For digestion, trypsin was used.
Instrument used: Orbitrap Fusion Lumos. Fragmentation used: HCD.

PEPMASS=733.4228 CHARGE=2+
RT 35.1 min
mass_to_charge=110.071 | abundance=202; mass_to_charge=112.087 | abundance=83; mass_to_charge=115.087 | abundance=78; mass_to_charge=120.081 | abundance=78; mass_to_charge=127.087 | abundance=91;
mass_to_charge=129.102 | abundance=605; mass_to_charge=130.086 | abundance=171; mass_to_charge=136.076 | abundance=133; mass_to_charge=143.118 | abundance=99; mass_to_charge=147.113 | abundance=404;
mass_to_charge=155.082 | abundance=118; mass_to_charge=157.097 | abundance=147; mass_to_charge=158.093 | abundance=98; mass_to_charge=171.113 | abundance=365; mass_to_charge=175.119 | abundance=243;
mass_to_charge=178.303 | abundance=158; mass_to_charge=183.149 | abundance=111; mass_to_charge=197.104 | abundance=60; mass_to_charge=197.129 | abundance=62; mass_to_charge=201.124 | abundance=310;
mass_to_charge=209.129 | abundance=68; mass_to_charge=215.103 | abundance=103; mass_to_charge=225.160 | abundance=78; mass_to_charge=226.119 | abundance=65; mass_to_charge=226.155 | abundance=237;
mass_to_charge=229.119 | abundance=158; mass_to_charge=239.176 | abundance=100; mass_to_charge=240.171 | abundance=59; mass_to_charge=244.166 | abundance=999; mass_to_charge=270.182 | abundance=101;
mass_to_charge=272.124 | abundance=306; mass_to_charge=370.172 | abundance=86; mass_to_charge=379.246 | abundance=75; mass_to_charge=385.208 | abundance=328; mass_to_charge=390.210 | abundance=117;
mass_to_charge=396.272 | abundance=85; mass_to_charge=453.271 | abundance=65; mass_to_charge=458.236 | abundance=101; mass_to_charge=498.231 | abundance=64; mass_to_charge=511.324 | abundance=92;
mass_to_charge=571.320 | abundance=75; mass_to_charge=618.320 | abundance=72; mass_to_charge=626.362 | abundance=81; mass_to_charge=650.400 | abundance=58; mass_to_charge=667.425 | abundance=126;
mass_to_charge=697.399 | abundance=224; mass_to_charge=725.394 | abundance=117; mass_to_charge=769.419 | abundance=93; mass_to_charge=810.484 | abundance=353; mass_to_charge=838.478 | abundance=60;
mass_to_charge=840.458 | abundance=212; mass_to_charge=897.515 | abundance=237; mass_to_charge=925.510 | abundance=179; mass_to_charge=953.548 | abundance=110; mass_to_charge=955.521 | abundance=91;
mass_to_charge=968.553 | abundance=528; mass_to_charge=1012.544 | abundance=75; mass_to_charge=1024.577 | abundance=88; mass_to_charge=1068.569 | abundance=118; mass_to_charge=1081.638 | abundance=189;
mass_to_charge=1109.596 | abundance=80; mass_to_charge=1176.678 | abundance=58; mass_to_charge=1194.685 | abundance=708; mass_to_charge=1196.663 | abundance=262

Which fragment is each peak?
y1 147.113
y2 244.166
y5 511.324
y6 667.425
y8 897.515
y9 968.553
y10 1081.638
y11 1196.663
b2 171.113
b3 270.182
b4 385.208
b9 955.521
b10 1012.544
b11 1109.596
y1-H2O 129.102
y1-NH3 130.086
y2-H2O 226.155
y6-NH3 650.400
a2 143.118
internal GVD 272.124
internal ATER 458.236
Imm-R-NH3 112.087

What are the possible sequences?
LGVDIATERGPIPK - 99%

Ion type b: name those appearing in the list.
b2, b3, b4, b9, b10 and b11.